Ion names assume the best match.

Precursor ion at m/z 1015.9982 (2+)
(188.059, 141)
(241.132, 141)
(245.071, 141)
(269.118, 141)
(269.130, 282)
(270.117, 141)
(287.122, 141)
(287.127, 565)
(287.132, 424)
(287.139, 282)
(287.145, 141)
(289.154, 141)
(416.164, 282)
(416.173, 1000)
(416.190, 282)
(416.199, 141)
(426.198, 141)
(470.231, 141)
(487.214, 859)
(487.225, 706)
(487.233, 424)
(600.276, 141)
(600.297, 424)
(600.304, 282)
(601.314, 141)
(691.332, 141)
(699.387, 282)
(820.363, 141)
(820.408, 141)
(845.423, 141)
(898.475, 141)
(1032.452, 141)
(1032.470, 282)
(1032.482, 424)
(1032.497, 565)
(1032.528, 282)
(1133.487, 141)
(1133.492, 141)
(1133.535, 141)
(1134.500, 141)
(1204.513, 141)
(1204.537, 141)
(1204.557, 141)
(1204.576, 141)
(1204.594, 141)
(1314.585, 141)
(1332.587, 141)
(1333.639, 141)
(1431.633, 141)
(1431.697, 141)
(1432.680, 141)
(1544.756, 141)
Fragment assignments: y(6) = 691.332 | y(7) +E = 820.363 | y(9) +PD = 1032.452 | y(10) +T = 1133.492 | y(11) +A = 1204.537 | y(12) +Q = 1332.587 | y(13) +V = 1431.697 | y(14) +I = 1544.756 | b(3) +[Carbamyl]-GSV = 287.132 | b(4) +E = 416.173 | b(5) +A = 487.214 | b(6) +I = 600.297 | b(9) +VQA = 898.475 | y(4)-H2O = 487.225 | y(12)-H2O = 1314.585 | b(3)-H2O = 269.130 | y(10) isotope = 1134.500
Match: [Carbamyl]-GSVEAIVQATPDEVSSENR
Confidence: 90%
Molecular formula: C82H135N25O35
Monoisotopic mass: 2029.9552 Da
Precursor mass error: +13.1 ppm
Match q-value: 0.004
Protein match: Chlorophyll a-b binding protein CP29 (Lhcb4, Q93WD2)
Observed mass: 2029.982 Da

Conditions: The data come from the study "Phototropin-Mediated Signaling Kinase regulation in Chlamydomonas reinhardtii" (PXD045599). Organism of origin: Chlamydomonas reinhardtii. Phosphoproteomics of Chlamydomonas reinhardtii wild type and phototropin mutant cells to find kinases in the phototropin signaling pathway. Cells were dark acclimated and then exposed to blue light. The digestion used trypsin. These spectra were measured on TripleTOF 5600.